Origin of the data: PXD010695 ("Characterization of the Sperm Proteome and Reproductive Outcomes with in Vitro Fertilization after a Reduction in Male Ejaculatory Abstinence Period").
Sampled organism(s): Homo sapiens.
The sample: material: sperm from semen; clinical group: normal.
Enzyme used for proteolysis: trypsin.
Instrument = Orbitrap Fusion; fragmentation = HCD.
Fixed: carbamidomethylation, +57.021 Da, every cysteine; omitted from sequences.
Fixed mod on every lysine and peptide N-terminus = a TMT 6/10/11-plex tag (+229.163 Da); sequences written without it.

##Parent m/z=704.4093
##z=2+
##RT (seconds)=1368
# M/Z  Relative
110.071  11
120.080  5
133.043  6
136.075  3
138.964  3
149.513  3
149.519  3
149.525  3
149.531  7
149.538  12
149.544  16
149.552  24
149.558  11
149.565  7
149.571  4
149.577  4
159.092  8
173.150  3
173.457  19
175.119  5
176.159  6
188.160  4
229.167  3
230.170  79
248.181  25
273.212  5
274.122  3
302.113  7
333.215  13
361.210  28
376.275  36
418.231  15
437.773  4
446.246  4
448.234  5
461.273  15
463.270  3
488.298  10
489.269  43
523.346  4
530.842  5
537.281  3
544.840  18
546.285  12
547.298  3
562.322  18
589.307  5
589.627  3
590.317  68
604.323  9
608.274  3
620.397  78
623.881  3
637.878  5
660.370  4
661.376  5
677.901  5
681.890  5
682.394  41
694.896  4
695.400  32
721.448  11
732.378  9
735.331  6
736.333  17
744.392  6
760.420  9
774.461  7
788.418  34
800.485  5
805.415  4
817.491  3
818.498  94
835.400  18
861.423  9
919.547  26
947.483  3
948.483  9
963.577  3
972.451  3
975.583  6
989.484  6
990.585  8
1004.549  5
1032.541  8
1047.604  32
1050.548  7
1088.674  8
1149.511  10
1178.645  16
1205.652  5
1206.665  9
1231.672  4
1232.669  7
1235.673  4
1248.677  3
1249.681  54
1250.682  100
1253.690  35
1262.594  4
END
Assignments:
376.275: y1 +K
523.346: y2 +F
620.397: y3 +P
721.448: y4 +T
818.498: y5 +P
919.547: y6 +T
990.585: y7 +A
1047.604: y8 +G
361.210: b1 +M
418.231: b2 +G
489.269: b3 +A
590.317: b4 +T
788.418: b6 +PT
1032.541: b8 +PF
800.485: y5-H2O
333.215: a1
461.273: a3
562.322: a4
760.420: a6
1004.549: a8
695.400: precursor-H2O^2
120.080: imm. F
230.170: tag ion
Peptide: MGATPTPFK - firm
Elemental formula: C59[13C]8H108N12[15N]2O16S; Theoretical neutral mass: 1406.7998 Da; Precursor error: +3.0 ppm; Share of listed intensity explained: 47%; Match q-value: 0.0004; Protein match: Tight junction protein 2 (TJP2, Q9UDY2); Species: Homo sapiens; Order not fixed by the main ion series: none